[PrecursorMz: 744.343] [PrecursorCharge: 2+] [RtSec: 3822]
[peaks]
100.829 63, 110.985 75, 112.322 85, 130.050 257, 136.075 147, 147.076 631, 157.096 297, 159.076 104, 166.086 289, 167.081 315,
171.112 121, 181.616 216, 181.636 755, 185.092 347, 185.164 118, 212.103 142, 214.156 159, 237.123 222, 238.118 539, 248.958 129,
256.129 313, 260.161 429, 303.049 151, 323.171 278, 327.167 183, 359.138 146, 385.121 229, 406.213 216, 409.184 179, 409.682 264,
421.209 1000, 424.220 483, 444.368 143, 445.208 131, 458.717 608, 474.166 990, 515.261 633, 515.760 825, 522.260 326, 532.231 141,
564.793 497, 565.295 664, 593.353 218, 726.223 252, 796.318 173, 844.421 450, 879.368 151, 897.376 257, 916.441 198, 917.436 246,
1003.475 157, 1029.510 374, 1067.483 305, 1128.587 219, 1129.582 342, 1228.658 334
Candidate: VAPNM(ox)DPPQTPSAF 0.85
Monoisotopic mass: 1486.6762 Da | Cleavages seen: 6 of 13 | Protein match: ATP synthase subunit delta', mitochondrial (At5g47030, Q96252) | Position in protein: 45-58 | Protein's organism: Arabidopsis thaliana | Termini: one end was not made by the enzyme | Stretches of unproven order: V1-A2, P3-D6, P7-Q9, P11-S12
What each peak is:
y4	421.209
y8	844.421
y5	522.260
b10	1067.483
y1	166.086
y2	237.123
b2	171.112

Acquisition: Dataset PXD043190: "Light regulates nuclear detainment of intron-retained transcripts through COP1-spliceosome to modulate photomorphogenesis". Species sampled: Arabidopsis thaliana. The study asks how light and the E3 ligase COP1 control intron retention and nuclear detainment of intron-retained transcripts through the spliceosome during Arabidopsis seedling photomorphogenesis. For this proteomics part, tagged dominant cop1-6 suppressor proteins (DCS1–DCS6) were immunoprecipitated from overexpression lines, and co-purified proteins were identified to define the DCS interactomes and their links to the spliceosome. Sample details: genotype: DCS2 overexpression (YFP tag); treatment: immunoprecipitation bait DCS2 (YFP tag). Proteolysis: trypsin. Mass spectrometer Orbitrap Fusion, fragmentation HCD.